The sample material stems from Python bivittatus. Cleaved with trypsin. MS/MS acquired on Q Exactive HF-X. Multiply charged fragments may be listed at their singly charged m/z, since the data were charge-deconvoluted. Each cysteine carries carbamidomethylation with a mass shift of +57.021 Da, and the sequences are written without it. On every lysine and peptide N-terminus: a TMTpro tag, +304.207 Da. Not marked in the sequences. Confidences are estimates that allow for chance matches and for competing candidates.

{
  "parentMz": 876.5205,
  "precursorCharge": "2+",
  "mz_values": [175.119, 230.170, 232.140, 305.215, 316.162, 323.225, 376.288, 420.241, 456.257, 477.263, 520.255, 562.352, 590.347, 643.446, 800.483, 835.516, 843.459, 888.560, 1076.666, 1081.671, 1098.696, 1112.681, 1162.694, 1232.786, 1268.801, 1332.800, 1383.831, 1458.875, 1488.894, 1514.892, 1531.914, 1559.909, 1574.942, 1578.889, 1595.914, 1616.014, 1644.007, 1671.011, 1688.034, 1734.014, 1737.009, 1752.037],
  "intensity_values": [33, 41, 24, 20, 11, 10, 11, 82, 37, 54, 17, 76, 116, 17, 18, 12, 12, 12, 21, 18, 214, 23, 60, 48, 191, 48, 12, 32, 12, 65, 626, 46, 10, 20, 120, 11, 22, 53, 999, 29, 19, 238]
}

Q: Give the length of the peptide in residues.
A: Length: 10 residues.

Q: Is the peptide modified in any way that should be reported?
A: Yes - oxidation on M9.

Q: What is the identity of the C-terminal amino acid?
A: That is arginine (R).

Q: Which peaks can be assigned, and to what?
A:
1752.037: precursor
1098.696: y7-CH4SO
1268.801: y9-CH4SO
590.347: b3
420.241: b1
562.352: a3
1162.694: y7
477.263: b2
1332.800: y9
1232.786: b6
1559.909: b9-H2O
456.257: y4-CH4SO
175.119: y1
305.215: intact tag
800.483: b5
520.255: y4
888.560: y5-CH4SO

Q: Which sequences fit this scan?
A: DGIPLKPTM[Oxidation]R, 0.99

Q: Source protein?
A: Titin (TTN, A0A9F5I8Y1), residues 25805 to 25814.

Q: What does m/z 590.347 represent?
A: m/z 590.347 is identified as b3, representing the first 3 residues (DGI), charge 1+.